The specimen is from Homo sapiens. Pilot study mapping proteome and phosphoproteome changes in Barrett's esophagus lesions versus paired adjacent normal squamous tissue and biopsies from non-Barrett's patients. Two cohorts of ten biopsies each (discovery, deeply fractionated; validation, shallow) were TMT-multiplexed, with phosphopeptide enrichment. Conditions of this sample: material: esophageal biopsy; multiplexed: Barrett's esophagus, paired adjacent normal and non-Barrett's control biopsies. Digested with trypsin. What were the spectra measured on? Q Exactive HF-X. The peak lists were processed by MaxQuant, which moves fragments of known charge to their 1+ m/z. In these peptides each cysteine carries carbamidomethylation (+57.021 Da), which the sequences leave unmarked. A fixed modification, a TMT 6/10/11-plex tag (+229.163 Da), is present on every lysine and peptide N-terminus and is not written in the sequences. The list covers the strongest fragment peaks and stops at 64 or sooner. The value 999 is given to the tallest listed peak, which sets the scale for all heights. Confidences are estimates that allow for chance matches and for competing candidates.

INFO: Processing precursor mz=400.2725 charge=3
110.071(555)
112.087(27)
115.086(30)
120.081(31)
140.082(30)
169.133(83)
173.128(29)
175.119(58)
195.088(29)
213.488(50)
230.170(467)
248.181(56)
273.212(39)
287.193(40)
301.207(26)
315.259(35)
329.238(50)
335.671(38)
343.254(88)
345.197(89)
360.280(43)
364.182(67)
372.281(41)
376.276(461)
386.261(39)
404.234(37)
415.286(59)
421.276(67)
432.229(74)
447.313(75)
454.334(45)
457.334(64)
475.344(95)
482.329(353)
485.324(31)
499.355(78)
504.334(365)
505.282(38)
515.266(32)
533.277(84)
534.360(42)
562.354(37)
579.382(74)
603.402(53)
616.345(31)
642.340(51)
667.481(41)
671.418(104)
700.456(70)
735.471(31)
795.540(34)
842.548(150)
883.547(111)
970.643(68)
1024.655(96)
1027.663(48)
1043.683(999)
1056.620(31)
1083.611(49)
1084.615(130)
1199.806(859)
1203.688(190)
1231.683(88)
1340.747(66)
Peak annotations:
ion	m/z
y1	376.276
y2	447.313
y3	504.334
y4	603.402
y5	700.456
b1	343.254
b2	499.355
b2-NH3	482.329
b3-NH3	579.382
b5-NH3	735.471
a1	315.259
imm. R-NH3	112.087
cleaved tag	230.170
Candidate: LRPVGAK
Match confidence: 99%
Mods: only the fixed ones | Molecular formula: C49[13C]8H101N13[15N]2O12 | Theoretical neutral mass: 1197.7963 Da | Precursor error: -0.5 ppm | Explained intensity: 29% | Backbone bonds with an ion: 6 of 6 | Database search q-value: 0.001 | Protein: WAS/WASL-interacting protein family member 2 (WIPF2, Q8TF74) | Location: 95-101 | Taxon: Homo sapiens | Measured neutral mass: 1197.796 Da